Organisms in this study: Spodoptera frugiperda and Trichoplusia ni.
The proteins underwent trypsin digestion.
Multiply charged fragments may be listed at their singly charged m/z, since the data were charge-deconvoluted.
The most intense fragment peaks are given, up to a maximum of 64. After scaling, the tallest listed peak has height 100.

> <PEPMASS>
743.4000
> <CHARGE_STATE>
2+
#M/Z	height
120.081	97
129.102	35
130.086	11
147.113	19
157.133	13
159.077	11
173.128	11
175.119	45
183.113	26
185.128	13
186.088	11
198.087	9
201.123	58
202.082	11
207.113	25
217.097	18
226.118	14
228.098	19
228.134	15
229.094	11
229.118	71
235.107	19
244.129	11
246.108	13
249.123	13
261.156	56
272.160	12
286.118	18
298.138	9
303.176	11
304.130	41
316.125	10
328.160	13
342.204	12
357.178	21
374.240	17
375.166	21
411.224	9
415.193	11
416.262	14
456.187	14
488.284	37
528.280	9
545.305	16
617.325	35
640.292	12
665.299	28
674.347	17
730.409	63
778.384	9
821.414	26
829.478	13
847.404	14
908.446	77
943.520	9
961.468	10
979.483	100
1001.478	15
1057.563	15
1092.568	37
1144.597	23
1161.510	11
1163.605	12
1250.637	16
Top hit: LDLSNNVLENLNK
Certainty: 99%
Modifications: none | Molecular formula: C63H108N18O23 | Mass error: +1.3 ppm | Explained intensity: 38% | Bonds covered: 11 of 12 | Protein: SFRICE_018658 (SFRICE_018658, A0A2H1WDY9) | Location: 1113-1125 | Species: Spodoptera frugiperda | Neutral mass: 1484.785 Da
Labelled peaks: b_2 229.118, y_6 730.409, a_2 201.123, y_2 261.156, y_4 488.284, y_5 617.325, y_1-H2O 129.102, y_10 1144.597, LEN internal 357.178, y_1 147.113, y_3 374.240, y_9 1057.563, NNV internal 328.160, y_7 829.478, b_6-NH3 640.292, b_3 342.204, y_2-NH3 244.129, SNNV internal 415.193, y_1-NH3 130.086, SNN internal 316.125, b_4-H2O 411.224, y_8 943.520